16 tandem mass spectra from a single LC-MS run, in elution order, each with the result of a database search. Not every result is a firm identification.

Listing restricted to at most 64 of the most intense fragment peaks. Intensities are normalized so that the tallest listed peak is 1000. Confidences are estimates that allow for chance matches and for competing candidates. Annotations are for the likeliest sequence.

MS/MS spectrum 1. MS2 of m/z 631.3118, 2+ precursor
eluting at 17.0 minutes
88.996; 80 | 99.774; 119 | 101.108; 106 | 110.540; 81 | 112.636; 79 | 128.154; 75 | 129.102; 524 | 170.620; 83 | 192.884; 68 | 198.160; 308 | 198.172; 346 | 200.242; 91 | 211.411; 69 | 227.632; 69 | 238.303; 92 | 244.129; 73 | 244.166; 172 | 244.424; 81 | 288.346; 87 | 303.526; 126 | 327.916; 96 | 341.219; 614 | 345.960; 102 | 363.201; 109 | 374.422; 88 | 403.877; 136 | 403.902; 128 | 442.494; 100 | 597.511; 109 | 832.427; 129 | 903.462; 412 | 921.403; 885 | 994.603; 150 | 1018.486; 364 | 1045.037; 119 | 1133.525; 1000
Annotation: no ion series assigned
Best match: no reliable match

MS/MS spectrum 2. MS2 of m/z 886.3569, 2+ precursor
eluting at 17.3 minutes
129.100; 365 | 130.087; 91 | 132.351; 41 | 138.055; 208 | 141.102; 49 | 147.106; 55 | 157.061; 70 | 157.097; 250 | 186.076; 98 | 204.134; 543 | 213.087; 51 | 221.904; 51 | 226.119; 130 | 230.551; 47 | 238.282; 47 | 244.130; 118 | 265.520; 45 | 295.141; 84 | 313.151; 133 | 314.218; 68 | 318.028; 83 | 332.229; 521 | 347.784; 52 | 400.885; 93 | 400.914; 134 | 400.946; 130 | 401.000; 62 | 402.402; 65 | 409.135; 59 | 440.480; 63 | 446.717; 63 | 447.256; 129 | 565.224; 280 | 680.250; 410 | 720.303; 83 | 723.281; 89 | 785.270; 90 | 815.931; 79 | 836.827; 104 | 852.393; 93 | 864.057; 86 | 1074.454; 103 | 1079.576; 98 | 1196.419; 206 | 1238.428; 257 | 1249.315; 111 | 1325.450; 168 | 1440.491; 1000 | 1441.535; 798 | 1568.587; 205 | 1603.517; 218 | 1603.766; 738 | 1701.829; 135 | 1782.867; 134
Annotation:
y2 +GK 204.134
y3 +K 332.229
y4 +D 447.256
y15++ 836.827
b2 +VG 157.097
b3 +S 244.130
b6 +SPD(+21.98) 565.224
b7 +D 680.250
b11 1196.419
b13 +ED 1440.491
b14 +K 1568.587
y1-NH3 130.087
y3-H2O 314.218
y9-H2O 1074.454
b3-H2O 226.119
b4-H2O 313.151
a2 129.100
int. SSPD(+21.98) 409.135
Best match: VGSSPDDEEEEEDKGK plus a sodium ion in place of a proton (+21.982 Da), site not determined [0.90]
Protein's organism: Schistosoma mansoni

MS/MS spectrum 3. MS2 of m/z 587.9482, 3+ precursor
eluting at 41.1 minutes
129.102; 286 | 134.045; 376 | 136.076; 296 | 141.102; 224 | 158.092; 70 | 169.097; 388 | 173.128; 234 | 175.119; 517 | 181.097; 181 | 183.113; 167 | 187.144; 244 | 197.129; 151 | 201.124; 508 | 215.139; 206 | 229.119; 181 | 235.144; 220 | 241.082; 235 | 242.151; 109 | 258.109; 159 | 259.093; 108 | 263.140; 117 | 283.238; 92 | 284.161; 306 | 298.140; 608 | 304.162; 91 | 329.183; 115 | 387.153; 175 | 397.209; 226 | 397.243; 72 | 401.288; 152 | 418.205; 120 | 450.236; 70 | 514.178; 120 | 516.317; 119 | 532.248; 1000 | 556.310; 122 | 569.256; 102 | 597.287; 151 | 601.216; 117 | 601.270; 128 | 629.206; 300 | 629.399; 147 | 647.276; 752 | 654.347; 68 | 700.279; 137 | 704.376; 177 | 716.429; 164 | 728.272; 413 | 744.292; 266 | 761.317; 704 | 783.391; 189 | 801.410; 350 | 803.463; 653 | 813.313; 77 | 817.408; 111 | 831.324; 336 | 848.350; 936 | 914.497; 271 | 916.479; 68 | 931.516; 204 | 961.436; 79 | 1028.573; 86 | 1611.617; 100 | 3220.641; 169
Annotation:
y1 +R 175.119
y2 +E 304.162
y3 +N 418.205
y4 +N 532.248
y5 +N(+0.98) 647.276
y6 +N 761.317
y7 +S 848.350
y8 +L 961.436
b2 +IT 215.139
y1-NH3 158.092
y6-NH3 744.292
y7-NH3 831.324
b2-H2O 197.129
b3-H2O 284.161
b4-H2O 397.243
b6-H2O 654.347
b7-H2O 783.391
a2 187.144
int. SI-CO 173.128
int. SI-H2O 183.113
int. SI 201.124
int. EE-H2O 241.082
int. IQ 242.151
int. QE 258.109
int. EE 259.093
int. SIQ 329.183
int. QEE 387.153
Best match: ITSIQEELSNN(+0.98)NNER [0.98]
Calculated mass: 1760.8177 Da

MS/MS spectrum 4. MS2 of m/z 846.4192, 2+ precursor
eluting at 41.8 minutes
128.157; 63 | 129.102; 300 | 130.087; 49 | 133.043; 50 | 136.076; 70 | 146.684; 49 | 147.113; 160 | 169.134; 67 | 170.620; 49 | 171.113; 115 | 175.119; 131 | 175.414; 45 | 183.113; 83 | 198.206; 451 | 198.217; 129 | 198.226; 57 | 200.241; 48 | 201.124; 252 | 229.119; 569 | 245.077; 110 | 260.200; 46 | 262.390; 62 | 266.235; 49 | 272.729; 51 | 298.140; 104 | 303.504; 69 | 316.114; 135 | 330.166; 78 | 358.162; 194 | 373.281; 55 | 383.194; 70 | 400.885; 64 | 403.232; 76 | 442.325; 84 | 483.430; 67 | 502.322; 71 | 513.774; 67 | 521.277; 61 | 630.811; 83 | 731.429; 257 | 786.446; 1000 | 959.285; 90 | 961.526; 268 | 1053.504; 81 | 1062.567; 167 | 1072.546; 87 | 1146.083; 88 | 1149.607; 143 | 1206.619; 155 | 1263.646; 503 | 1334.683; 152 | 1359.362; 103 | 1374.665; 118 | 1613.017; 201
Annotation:
y1 +K 147.113
y2 +L 260.200
y3 +L 373.281
y4 +E 502.322
y6 +TQ 731.429
y8 +TQ(+0.98) 961.526
y9 +T 1062.567
y10 +S 1149.607
y11 +G 1206.619
y12 +G 1263.646
y13 +A 1334.683
b2 +LD 229.119
b3 +E 358.162
y1-H2O 129.102
y1-NH3 130.087
a2 201.124
a3 330.166
int. DE 245.077
int. DEA 316.114
Best match: LDEAGGSTTQ(+0.98)TQELLK [0.95]
Calculated mass: 1690.8261 Da

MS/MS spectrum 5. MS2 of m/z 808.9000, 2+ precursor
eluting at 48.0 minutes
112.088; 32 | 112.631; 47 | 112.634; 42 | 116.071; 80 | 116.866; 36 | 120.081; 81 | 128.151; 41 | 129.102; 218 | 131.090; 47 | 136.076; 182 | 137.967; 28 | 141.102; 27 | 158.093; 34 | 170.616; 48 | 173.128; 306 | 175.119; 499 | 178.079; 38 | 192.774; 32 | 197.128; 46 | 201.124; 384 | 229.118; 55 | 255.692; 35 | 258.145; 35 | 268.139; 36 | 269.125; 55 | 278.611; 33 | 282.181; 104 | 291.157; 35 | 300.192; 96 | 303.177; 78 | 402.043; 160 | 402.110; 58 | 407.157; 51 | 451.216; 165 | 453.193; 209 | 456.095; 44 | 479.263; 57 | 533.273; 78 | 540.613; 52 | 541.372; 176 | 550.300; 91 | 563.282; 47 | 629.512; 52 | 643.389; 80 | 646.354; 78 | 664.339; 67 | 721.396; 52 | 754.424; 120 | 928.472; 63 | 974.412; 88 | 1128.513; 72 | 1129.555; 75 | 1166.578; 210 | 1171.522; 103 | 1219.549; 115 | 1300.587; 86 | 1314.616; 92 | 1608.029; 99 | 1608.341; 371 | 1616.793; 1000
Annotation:
y1 +R 175.119
y2 +Q 303.177
y5 +NLI 643.389
y10 1166.578
b2 +SL 201.124
b3 +V 300.192
b4 +E(+21.98) 451.216
b9 974.412
b12 +NLI 1314.616
y1-NH3 158.093
y6-H2O 754.424
y11-NH3 1300.587
b3-H2O 282.181
a2 173.128
parent 1616.793
imm(R-NH3) 112.088
imm(Y) 136.076
Best match: SLVEYGSSENLIQR + a sodium ion in place of a proton (+21.982 Da) (site open) [0.40] or something unlisted [0.60]

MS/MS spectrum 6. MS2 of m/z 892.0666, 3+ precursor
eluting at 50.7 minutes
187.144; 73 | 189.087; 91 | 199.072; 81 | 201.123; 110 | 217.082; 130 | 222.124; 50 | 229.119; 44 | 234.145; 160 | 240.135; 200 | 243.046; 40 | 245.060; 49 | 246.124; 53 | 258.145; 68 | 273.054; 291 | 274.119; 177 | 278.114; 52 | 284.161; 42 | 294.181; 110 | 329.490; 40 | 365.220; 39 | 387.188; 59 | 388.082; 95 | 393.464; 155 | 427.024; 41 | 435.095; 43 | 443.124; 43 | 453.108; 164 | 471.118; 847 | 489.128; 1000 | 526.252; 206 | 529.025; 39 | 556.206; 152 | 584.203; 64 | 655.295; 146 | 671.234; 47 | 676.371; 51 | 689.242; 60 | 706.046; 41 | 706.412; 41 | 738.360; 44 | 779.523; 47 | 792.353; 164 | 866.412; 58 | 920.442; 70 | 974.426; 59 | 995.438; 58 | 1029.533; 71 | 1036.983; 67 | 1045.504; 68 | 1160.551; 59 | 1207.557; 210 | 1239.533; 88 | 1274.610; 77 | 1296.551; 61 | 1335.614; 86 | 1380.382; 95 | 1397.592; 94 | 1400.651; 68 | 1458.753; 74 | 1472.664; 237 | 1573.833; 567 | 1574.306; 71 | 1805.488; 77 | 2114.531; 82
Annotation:
y2 +SK 234.145
y4 +YE 526.252
y5 +E 655.295
y6 +H 792.353
y7 +K 920.442
y10 +SAE 1207.557
y11 +Q 1335.614
y12 +H 1472.664
y17++ 1036.983
b2 +C(+39.99)E 273.054
b3 +D 388.082
b4 +T 489.128
b6 +IS 689.242
b4-H2O 471.118
b5-H2O 584.203
b6-H2O 671.234
a2 245.060
int. DT-CO 189.087
int. DT-H2O 199.072
int. IS 201.123
int. DT 217.082
int. LD 229.119
int. EK-H2O 240.135
int. SW-CO 246.124
int. EK 258.145
int. SW 274.119
Best match: C(+39.99)EDTISWLDVHQSAEKHEYESK [0.75] or something unlisted [0.25]

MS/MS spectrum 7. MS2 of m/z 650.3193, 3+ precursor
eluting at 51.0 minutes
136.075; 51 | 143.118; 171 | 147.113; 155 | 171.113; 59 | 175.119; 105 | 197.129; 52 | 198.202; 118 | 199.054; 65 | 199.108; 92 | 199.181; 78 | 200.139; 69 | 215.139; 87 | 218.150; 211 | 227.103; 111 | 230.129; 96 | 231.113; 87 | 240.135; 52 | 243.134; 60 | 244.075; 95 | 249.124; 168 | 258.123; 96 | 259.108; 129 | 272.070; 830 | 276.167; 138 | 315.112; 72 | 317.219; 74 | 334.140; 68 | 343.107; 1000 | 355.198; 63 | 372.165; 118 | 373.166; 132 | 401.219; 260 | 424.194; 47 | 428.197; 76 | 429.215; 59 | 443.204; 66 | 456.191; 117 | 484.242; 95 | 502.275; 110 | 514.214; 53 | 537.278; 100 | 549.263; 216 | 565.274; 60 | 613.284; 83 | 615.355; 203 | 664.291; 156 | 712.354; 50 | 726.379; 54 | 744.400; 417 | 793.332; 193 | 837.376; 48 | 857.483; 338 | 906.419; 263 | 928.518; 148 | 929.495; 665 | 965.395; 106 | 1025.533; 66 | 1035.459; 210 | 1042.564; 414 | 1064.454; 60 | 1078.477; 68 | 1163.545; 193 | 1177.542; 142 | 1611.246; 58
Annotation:
y1 +R 175.119
y2 +T 276.167
y5 +SGE 549.263
y6 +N(+0.98) 664.291
y7 +E 793.332
y8 +L 906.419
y9 +E 1035.459
y10 +K 1163.545
b3 +EFG 334.140
b2-H2O 259.108
b4-H2O 429.215
b9-H2O 1025.533
a2 249.124
Best match: EFGILPEKELEN(+0.98)SGETR [0.99]
Calculated mass: 1947.9426 Da; Protein's organism: Schistosoma mansoni

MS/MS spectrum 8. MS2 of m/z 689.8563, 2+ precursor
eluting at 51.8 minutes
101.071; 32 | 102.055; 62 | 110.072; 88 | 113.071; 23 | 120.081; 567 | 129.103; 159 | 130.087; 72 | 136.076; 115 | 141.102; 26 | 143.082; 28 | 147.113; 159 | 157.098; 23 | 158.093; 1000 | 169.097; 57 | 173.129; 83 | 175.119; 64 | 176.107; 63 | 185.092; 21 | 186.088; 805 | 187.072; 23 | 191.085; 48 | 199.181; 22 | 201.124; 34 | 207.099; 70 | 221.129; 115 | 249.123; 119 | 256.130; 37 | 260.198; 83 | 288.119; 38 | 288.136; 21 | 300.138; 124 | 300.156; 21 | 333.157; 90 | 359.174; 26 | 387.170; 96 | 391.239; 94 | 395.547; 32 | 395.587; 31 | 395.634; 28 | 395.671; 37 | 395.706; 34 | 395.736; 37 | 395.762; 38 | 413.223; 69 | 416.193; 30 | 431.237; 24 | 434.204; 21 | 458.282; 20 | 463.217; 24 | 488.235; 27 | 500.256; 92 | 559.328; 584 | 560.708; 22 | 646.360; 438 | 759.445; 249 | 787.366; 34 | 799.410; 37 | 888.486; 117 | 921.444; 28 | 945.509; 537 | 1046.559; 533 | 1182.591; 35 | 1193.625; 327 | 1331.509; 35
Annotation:
y1 +K 147.113
y2 +I 260.198
y3 +M 391.239
y5 +PA 559.328
y6 +S 646.360
y7 +I 759.445
y8 +E 888.486
y9 +G 945.509
y10 +T 1046.559
y11 +F 1193.625
b2 +(+57.02)-GA 186.088
b3 +F 333.157
b4 +T 434.204
y1-H2O 129.103
y1-NH3 130.087
b4-H2O 416.193
a2 158.093
int. PA-CO 141.102
int. SP-CO 157.098
int. PA 169.097
int. IS-CO 173.129
int. SP 185.092
int. GE 187.072
int. IS 201.124
int. FT-CO 221.129
int. FT 249.123
int. SPA 256.130
int. TGE 288.119
int. PAM 300.138
int. GEI 300.156
int. SPAM 387.170
int. PAMI 413.223
imm(E) 102.055
imm(F) 120.081
Best match: (+57.02)-GAFTGEISPAMIK [0.65] or something unlisted [0.35]

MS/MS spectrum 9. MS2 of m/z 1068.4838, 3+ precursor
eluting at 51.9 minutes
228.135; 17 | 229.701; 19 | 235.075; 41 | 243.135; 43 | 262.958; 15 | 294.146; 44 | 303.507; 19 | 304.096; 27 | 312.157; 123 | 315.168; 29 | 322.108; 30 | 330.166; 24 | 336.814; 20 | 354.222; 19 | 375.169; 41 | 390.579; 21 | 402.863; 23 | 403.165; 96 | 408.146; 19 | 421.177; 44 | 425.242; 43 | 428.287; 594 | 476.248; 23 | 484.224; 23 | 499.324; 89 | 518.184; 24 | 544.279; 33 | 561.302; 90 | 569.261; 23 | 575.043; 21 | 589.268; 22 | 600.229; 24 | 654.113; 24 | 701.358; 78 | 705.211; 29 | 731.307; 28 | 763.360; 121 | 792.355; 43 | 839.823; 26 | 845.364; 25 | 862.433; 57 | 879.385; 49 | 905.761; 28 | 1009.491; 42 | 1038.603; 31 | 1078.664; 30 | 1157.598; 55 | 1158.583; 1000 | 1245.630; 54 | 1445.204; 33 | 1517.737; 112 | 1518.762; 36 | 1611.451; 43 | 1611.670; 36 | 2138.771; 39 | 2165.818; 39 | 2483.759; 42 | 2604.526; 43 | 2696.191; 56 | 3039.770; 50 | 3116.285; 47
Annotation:
y5 561.302
y7 +SD 763.360
y8 +V 862.433
y9 +F 1009.491
b2 +EI 243.135
b3 +S 330.166
y5-NH3 544.279
b3-H2O 312.157
b4-H2O 425.242
Best match: EISLNSVSDTYGHSTIM(+15.99)NNN(+0.98)FVSDSNNVK [0.15] or EISLNSVSDTYGHSTIM(+15.99)N(+0.98)NNFVSDSNNVK [0.15] or EISLNSVSDTYGHSTIM(+15.99)NN(+0.98)NFVSDSNNVK [0.15] or EISLN(+0.98)SVSDTYGHSTIM(+15.99)NNNFVSDSNNVK [0.10] or something unlisted [0.45]

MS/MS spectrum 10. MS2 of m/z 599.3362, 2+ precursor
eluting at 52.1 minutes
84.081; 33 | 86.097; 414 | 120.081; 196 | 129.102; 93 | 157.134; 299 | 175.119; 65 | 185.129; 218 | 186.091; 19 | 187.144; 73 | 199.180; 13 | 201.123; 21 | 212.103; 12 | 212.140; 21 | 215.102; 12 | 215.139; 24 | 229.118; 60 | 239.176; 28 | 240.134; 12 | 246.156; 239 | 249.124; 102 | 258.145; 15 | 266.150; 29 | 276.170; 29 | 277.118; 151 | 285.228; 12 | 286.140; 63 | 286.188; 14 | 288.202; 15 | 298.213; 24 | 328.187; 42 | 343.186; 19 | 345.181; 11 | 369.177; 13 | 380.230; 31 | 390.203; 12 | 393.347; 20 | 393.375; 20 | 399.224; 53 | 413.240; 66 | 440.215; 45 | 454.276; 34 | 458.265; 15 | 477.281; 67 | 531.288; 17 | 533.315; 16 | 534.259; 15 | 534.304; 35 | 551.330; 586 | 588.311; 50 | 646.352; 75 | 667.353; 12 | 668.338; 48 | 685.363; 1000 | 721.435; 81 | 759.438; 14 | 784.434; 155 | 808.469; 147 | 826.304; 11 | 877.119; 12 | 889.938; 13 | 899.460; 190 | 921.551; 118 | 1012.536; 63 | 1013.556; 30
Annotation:
y1 +R 175.119
y2 +A 246.156
y5 +GLD 531.288
y6 +G 588.311
y7 +P 685.363
y7++ 343.186
y8 +V 784.434
y9 +D 899.460
y10 +I 1012.536
b2 +AI 185.129
b3 +I 298.213
b4 +D 413.240
y7-H2O 667.353
y7-NH3 668.338
a2 157.134
int. ID-CO 201.123
int. PGG 212.103
int. DV 215.102
int. ID 229.118
int. GLD 286.140
int. IDV 328.187
int. DVPG 369.177
int. PGGLD 440.215
imm(L/I) 86.097
Best match: AIIDVPGGLDAR as its M+1 isotope [0.99]
Calculated mass: 1195.6561 Da

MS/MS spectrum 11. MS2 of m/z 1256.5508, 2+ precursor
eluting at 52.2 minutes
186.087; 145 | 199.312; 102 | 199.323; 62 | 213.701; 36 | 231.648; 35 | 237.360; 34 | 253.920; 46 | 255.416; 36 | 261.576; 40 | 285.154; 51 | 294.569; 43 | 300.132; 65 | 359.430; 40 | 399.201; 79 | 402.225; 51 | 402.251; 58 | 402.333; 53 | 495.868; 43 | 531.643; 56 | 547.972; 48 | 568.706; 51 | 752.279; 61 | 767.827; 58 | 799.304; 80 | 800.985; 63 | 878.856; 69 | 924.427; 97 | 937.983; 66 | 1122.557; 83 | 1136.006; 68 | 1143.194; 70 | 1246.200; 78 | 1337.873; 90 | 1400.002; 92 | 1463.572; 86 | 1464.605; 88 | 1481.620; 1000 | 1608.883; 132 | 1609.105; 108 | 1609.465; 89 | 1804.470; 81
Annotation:
y9 924.427
y14 1481.620
b2 +NA 186.087
b3 +N 300.132
b4 +V 399.201
y14-NH3 1464.605
int. ANV 285.154
Best match: NANVAC(+57.02)GMVLPGC(+57.02)QDTGTAVC(+57.02)MGK as its M+1 isotope [0.60] or something unlisted [0.40]

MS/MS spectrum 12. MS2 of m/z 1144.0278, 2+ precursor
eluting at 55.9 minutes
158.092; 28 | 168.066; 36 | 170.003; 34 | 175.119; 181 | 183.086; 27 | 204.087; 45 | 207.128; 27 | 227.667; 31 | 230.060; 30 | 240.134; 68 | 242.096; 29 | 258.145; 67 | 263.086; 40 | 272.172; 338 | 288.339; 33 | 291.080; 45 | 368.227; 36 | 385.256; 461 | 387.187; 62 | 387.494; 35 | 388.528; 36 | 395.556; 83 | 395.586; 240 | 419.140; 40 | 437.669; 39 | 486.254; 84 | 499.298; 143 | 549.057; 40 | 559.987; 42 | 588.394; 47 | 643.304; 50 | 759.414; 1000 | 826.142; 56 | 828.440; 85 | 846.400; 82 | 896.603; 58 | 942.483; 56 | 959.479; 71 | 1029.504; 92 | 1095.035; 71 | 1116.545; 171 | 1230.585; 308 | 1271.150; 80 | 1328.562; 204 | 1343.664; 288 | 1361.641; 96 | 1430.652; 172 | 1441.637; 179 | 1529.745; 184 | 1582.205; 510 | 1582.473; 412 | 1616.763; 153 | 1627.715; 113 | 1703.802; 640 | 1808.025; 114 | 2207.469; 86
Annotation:
y1 +R 175.119
y3 +PI 385.256
y4 +N 499.298
y6 +PY 759.414
y11 1328.562
y12 +L 1441.637
y13 +W 1627.715
b2 +KE 258.145
b3 +E 387.187
b4 +V 486.254
b7 +SSW 846.400
b8 +L 959.479
b12 1361.641
y1-NH3 158.092
y3-NH3 368.227
y7-H3PO4 828.440
y8-H3PO4 942.483
y9-H3PO4 1029.504
y10-H3PO4 1116.545
y12-H3PO4 1343.664
y13-H3PO4 1529.745
y15-H3PO4 1703.802
b2-H2O 240.134
b13-H3PO4 1430.652
parent-H3PO4++ 1095.035
Best match: KEEVSSWLNSSNS(+79.97)PYNPIR [0.99]
Calculated mass: 2286.0318 Da

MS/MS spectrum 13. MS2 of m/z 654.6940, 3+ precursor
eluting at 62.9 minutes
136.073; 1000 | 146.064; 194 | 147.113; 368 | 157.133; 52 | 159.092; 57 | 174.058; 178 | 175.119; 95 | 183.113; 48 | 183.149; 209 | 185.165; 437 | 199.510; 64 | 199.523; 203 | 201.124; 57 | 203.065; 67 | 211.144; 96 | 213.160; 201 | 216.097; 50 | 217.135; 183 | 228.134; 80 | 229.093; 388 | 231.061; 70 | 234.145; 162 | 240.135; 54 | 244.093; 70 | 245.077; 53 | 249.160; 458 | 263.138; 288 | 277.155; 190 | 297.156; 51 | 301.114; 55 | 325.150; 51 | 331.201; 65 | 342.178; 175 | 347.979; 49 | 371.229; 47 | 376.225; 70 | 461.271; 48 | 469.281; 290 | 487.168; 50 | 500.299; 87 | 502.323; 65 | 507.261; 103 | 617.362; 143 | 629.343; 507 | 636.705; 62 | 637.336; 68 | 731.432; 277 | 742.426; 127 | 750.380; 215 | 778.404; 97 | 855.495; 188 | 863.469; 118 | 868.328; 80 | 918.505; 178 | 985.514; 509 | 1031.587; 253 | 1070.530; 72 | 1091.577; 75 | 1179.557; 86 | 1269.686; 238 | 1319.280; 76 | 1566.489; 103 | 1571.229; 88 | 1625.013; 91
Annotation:
y1 +K 147.113
y4 +TQM 507.261
y6 +DK 750.380
y7 +L 863.469
y9 +DL 1091.577
b4 500.299
b5 +E 629.343
b6 +L 742.426
b8 +QD 985.514
Best match: RMVLELQDLLDKTQMK as its M+1 isotope [0.99]
Calculated mass: 1960.0486 Da

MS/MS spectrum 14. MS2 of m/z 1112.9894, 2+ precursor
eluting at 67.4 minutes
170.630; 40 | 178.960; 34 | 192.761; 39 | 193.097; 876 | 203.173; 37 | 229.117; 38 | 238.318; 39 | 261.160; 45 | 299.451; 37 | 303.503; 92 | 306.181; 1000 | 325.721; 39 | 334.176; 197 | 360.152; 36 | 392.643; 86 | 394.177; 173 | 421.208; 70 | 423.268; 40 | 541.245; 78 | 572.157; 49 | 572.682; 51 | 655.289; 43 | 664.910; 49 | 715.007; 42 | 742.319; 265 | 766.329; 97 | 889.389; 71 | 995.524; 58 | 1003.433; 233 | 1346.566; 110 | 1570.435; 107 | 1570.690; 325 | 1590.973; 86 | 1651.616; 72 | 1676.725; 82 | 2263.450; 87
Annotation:
y3 +C(+57.02)SK 394.177
y4 +F 541.245
y5 +N 655.289
y6 +S 742.319
y7 +F 889.389
y8 +N 1003.433
y11 +DDI 1346.566
b2 +(+57.02)-YL 334.176
b3 +S 421.208
b6 +ETD 766.329
b13 1570.690
a1 193.097
a2 306.181
int. DI 229.117
Best match: (+57.02)-YLSETDIDDINFSNFC(+57.02)SK [0.70] or something unlisted [0.30]

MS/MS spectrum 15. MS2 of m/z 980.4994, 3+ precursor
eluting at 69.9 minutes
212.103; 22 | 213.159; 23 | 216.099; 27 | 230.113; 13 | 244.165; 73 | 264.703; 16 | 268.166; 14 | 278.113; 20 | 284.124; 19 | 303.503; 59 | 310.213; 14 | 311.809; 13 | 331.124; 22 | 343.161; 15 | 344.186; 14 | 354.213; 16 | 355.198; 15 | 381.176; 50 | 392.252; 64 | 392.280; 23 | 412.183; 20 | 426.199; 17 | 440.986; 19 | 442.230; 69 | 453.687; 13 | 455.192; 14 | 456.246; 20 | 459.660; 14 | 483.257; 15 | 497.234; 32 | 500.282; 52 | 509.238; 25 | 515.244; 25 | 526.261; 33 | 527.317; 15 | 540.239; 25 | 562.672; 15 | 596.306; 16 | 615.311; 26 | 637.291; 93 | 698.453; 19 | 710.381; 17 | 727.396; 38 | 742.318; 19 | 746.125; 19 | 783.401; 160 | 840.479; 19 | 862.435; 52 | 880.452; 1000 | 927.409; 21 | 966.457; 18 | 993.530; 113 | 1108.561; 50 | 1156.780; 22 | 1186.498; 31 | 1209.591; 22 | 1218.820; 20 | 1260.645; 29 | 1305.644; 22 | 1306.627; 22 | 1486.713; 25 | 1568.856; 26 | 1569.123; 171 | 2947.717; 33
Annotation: no ion series assigned
Best match: none found

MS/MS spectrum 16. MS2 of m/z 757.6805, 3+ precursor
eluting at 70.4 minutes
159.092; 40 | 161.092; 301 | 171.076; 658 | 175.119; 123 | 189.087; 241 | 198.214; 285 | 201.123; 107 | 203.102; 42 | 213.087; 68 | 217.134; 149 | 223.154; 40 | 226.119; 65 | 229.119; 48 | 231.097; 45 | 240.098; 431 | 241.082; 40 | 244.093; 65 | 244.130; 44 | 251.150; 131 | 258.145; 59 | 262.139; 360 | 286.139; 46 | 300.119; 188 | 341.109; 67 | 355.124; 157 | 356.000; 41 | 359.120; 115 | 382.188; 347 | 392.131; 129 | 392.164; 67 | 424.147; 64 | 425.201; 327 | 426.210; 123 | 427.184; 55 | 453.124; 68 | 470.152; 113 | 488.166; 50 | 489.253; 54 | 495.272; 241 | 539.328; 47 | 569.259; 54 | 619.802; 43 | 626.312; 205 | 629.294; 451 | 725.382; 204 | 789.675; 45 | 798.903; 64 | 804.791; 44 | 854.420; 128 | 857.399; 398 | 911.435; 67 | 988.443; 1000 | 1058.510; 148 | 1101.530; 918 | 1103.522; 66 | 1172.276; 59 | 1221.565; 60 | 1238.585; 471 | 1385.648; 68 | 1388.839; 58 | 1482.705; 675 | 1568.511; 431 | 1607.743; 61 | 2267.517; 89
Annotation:
y2 +DK 262.139
y3 +Y 425.201
y5 +GF 629.294
y7 +VE 857.399
y8 +M 988.443
y9 +L 1101.530
y10 +H 1238.585
y10++ 619.802
y11 +F 1385.648
y12 +P 1482.705
b2 +ST 189.087
y2-H2O 244.130
y10-NH3 1221.565
b2-H2O 171.076
b3-H2O 300.119
a2 161.092
int. DI-CO 201.123
int. TE-CO 203.102
int. TE-H2O 213.087
int. HL-CO 223.154
int. DI 229.119
int. TE 231.097
int. QD 244.093
int. HL 251.150
int. VEG 286.139
int. QDD 359.120
int. PFH 382.188
int. IPFH 495.272
int. PFHLM 626.312
int. PFHLMV 725.382
Best match: STEQDDIPFHLMVEGFYDK [0.99]
Calculated mass: 2270.0201 Da; Protein's organism: Schistosoma mansoni; Peptide ends: one end was not made by the enzyme

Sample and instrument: Sample organism: Schistosoma mansoni. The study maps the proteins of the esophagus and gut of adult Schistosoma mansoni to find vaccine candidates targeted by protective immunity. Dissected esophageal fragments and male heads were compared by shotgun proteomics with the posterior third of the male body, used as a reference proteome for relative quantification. Experimental condition: material: esophageal fragment; time: adult, 45 days after mouse infection. Digestion of the proteins employed trypsin.